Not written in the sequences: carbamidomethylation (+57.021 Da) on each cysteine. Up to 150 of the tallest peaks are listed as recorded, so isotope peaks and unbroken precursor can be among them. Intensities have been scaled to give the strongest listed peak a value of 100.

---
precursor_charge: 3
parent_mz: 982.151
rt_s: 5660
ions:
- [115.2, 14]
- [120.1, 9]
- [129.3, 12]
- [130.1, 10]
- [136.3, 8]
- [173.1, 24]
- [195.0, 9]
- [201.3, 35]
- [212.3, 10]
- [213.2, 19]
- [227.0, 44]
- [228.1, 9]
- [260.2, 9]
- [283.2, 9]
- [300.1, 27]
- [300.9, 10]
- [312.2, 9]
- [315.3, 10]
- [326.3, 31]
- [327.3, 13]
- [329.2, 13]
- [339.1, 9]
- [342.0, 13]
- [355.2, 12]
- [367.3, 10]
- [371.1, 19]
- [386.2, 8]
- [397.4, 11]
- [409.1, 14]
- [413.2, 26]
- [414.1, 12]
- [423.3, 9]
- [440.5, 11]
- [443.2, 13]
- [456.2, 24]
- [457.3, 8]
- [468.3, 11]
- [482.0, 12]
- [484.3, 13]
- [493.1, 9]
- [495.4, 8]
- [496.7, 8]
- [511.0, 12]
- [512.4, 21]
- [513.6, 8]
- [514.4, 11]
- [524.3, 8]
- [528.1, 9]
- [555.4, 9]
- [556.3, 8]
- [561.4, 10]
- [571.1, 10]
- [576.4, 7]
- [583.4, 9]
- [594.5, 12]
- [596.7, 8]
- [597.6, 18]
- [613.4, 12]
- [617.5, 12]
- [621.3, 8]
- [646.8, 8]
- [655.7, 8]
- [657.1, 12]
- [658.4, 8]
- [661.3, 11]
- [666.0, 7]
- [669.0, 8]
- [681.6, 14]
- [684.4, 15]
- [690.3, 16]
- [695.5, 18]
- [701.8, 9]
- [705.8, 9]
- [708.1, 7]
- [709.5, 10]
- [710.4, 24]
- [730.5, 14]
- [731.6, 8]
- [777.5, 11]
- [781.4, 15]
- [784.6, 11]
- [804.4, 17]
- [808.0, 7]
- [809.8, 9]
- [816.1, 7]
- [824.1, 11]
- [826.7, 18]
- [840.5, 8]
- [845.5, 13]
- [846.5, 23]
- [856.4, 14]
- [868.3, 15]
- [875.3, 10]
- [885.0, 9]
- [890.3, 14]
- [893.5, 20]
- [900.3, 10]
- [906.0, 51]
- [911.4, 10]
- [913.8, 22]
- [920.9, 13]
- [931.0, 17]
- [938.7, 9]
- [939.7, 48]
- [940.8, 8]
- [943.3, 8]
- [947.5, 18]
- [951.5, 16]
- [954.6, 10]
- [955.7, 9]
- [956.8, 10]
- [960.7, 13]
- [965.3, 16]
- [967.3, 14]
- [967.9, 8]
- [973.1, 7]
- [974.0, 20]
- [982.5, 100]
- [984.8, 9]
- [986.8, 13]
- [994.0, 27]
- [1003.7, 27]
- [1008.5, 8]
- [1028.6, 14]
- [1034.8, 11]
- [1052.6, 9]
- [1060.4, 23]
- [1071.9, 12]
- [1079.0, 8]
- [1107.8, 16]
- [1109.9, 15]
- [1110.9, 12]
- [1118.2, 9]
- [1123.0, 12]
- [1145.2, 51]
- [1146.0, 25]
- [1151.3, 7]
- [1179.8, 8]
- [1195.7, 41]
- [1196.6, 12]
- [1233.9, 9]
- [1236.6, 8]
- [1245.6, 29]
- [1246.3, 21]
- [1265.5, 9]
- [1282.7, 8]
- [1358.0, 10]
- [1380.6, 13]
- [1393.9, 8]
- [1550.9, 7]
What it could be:
1. (+43.01)-ADPEVTAVLKPEQIEECFDLGYHLK (prob. 75%)
2. anything else (prob. 25%)
Measured neutral mass: 2943.431 Da
Peak identities: 120.1 [imm F] | 260.2 [y2] | 397.4 [y3] | 456.2 [b4] | 457.3 [b4 13C] | 555.4 [b5] | 617.5 [y5] | 730.5 [y6] | 731.6 [y6 13C] | 826.7 [y13²⁺] | 845.5 [y7] | 906.0 [y23³⁺] | 939.7 [y15²⁺] | 1003.7 [y16²⁺] | 1060.4 [y17²⁺] | 1109.9 [y18²⁺] | 1145.2 [y19²⁺] | 1195.7 [y20²⁺] | 1245.6 [y21²⁺]

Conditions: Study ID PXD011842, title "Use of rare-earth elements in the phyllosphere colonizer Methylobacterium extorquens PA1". Source organism: Methylorubrum extorquens PA1. Peptides were produced with trypsin as the protease. Acquisition details: instrument Orbitrap Fusion, fragmentation HCD. Low-resolution MS/MS; allow 0.5 m/z on fragment masses.